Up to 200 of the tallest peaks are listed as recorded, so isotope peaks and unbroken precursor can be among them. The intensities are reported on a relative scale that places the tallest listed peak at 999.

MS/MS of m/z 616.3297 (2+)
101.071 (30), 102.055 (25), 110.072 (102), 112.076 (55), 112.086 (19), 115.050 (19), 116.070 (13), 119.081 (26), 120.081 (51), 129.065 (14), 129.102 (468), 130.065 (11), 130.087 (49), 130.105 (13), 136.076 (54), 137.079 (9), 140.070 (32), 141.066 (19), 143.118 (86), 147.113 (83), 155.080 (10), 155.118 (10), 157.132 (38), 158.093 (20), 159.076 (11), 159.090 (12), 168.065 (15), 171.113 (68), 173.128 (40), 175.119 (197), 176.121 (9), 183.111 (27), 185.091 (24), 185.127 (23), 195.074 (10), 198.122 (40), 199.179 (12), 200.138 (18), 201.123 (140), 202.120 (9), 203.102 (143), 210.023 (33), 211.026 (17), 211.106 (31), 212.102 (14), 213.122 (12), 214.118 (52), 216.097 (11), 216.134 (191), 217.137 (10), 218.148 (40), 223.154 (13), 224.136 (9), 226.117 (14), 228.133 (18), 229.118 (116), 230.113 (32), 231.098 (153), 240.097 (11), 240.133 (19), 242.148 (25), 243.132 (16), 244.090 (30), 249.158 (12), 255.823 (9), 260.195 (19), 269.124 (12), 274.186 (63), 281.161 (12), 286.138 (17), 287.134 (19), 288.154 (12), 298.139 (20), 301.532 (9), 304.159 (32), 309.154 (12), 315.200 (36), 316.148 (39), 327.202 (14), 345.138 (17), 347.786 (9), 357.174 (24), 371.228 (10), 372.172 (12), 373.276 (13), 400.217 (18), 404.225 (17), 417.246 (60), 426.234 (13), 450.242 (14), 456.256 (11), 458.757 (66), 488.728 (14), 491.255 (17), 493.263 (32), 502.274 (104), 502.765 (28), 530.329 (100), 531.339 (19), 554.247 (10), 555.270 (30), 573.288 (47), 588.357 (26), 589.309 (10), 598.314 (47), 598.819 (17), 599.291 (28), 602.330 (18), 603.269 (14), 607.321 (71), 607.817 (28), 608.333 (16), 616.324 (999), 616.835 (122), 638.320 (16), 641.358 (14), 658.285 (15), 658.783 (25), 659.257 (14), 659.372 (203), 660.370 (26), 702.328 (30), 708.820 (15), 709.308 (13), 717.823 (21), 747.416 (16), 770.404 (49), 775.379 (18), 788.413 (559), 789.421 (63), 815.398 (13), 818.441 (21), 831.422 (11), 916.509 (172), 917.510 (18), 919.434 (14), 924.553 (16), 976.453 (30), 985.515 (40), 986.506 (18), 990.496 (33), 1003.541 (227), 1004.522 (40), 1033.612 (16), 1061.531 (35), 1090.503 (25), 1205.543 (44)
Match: (+27.99)-SISKEEILER
Estimated confidence: leaning, 80%
Ions assigned: 102.055 -> E immonium; 112.086 -> R-NH3 immonium; 158.093 -> y1-NH3; 175.119 -> y1; 176.121 -> y1+i; 198.122 -> int SK-H2O; 201.123 -> a2; 211.106 -> b2-H2O; 216.134 -> int SK; 217.137 -> int SK+i; 229.118 -> b2; 243.132 -> int EI; 287.134 -> y2-NH3; 288.154 -> a3; 298.139 -> b3-H2O; 304.159 -> y2; 316.148 -> b3; 400.217 -> y3-NH3; 417.246 -> y3; 426.234 -> b4-H2O; 450.242 -> y7-NH3(2+); 458.757 -> y7(2+); 493.263 -> y8-H2O(2+); 502.274 -> y8(2+); 530.329 -> y4; 573.288 -> b5; 607.321 -> prec-H2O(2+); 607.817 -> prec-H2O(2+)+i; 641.358 -> y5-H2O; 659.372 -> y5; 660.370 -> y5+i; 702.328 -> b6; 770.404 -> y6-H2O; 788.413 -> y6; 789.421 -> y6+i; 916.509 -> y7; 917.510 -> y7+i; 986.506 -> y8-NH3; 1003.541 -> y8

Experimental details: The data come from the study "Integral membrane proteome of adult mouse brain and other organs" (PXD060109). Organism: Mus musculus. Recorded for this sample: genotype: wild type; material: kidney; extract: integral membrane fraction (carbonate-extracted); time: adult. Enzyme: trypsin.